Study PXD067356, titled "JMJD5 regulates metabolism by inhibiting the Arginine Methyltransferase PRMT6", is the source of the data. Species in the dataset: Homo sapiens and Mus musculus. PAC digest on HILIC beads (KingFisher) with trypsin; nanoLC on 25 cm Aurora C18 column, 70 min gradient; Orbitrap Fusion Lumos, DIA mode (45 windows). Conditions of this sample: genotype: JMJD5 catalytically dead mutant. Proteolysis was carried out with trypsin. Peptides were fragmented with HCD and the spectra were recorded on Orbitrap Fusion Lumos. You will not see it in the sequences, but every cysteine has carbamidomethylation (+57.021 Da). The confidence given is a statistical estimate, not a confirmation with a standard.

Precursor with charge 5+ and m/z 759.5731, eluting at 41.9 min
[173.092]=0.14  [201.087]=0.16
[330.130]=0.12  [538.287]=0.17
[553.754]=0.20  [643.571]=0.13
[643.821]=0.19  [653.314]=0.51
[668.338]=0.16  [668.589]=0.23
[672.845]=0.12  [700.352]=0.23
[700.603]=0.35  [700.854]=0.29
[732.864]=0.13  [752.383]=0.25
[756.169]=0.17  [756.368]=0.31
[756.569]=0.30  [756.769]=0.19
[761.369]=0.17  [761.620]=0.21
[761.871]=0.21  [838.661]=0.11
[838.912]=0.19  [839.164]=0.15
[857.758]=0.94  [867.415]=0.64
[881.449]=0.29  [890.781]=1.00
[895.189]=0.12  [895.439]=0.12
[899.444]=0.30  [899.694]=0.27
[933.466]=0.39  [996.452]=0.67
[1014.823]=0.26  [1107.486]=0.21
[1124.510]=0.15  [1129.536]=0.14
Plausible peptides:
  AEELHYPLGERRSDYDREALLGVQEDVDEYVK (90%)
Modified residues: none; Calculated monoisotopic mass: 3792.8231 Da; Matched intensity: 66%; From protein: Reticulocalbin-2 (RCN2, Q14257); Location: 25-56; Species: Homo sapiens; Neutral mass: 3792.829 Da
What each peak is:
a2	173.092
b2	201.087
b3	330.130
y4	538.287
y9-H2O^2	553.754
y5	653.314
y6	752.383
p-NH3^5	756.169
p-NH3^5 M+1	756.368
p-NH3^5 M+2	756.569
p-NH3^5 M+3	756.769
b13-NH3^2	761.369
b13-NH3^2 M+1	761.871
b22^3	857.758
y7	867.415
b23^3	890.781
b24^3	933.466
y8	996.452
b26^3	1014.823
y9-NH3	1107.486
y9	1124.510